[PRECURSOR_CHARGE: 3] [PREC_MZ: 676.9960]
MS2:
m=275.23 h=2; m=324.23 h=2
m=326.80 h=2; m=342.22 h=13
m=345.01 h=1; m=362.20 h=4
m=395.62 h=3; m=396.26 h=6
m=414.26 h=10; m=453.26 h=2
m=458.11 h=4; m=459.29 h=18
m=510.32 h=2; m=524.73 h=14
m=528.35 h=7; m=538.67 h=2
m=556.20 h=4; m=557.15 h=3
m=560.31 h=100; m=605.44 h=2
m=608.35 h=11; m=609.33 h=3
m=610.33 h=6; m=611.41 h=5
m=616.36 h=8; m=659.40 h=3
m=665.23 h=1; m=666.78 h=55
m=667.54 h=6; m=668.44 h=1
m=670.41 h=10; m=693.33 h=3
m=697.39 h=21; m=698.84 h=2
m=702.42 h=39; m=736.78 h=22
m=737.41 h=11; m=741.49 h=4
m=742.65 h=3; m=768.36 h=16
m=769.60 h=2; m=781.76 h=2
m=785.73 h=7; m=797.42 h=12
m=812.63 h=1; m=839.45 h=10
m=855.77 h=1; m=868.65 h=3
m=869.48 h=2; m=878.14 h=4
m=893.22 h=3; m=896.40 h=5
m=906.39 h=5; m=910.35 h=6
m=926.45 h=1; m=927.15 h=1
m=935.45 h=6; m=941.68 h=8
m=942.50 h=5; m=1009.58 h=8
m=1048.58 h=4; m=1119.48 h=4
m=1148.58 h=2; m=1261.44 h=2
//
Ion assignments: 275.23 [y3], 362.20 [y4], 459.29 [y5], 524.73 [b11++], 528.35 [y6-H3PO4], 560.31 [b12++], 608.35 [b6], 666.78 [b15++], 670.41 [y8-H3PO4], 697.39 [y7], 702.42 [b16++], 736.78 [b17-H3PO4++], 741.49 [y9-H3PO4], 768.36 [y8], 839.45 [y9], 878.14 [b19++], 893.22 [b21-H3PO4++], 906.39 [b20++], 910.35 [y10], 935.45 [b10], 1048.58 [b11], 1119.48 [b12]
Top hit: APDNPLNAAALAAAAAS[Phospho]PSGAK
Certainty: very high, 99%
Calculated monoisotopic mass: 2027.9677 Da | Precursor error: -0.8 ppm | Share of listed intensity explained: 68% | Precursor neutral mass: 2027.966 Da | Residues the ladder does not order: A1-L6, N7-A10, A21-K22

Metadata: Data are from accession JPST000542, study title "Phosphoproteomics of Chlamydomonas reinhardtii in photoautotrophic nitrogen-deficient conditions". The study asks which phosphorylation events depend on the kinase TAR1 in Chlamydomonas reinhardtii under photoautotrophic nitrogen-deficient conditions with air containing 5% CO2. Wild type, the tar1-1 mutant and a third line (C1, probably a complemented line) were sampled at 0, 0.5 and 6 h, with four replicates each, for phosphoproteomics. Experimental condition: organism: Chlamydomonas reinhardtii; material: cells; genotype: tar1-1 mutant; medium: photoautotrophic, nitrogen-deficient, air with 5% CO2. Proteolysis: trypsin. Note that the instrument was LTQ Orbitrap. MS2 resolution: low (0.5 m/z tolerance).